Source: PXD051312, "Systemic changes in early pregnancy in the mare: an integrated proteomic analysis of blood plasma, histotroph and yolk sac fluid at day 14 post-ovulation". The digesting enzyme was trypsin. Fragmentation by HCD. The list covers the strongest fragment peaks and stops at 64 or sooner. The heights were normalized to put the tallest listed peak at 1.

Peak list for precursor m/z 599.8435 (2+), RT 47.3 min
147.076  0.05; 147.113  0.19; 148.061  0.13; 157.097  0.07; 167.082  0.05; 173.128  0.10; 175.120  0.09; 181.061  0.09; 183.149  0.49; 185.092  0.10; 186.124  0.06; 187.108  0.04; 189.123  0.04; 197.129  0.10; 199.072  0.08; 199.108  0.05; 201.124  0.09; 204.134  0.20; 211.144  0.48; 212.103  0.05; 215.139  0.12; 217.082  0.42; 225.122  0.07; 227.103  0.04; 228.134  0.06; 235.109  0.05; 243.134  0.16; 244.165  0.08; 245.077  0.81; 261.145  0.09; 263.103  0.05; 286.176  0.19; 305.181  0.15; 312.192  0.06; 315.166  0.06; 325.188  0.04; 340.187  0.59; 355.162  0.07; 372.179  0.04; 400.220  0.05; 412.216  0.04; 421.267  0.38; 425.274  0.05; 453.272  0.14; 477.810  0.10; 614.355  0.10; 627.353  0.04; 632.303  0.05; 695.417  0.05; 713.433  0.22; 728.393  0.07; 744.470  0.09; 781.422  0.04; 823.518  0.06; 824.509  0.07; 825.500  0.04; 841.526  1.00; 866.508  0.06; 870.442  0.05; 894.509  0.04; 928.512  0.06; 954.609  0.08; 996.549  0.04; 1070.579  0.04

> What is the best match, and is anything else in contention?
DELPGRIITGK
Chance of being right: 99%
Could also be: none

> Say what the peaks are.
147.113 = y1; 183.149 = internal LP-CO; 186.124 = y2-H2O; 187.108 = y2-NH3; 197.129 = internal IT-H2O; 204.134 = y2; 211.144 = internal LP; 215.139 = internal IT; 217.082 = a2; 225.122 = internal EL-H2O; 243.134 = internal EL; 245.077 = b2; 305.181 = y3; 340.187 = internal ELP; 421.267 = y8++; 477.810 = y9++; 744.470 = y7; 781.422 = b7; 823.518 = y8-H2O; 841.526 = y8; 866.508 = a8; 894.509 = b8; 954.609 = y9

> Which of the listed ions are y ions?
y1, y2, y3, y7, y8 and y9.

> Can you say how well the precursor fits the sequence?
We calculate m/z 599.8431, so the error is +0.6 ppm.

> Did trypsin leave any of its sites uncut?
Count: 1. Location: after R6.

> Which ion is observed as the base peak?
What appears at m/z 841.526 is y8, namely the last 8 residues (PGRIITGK), charge 1+.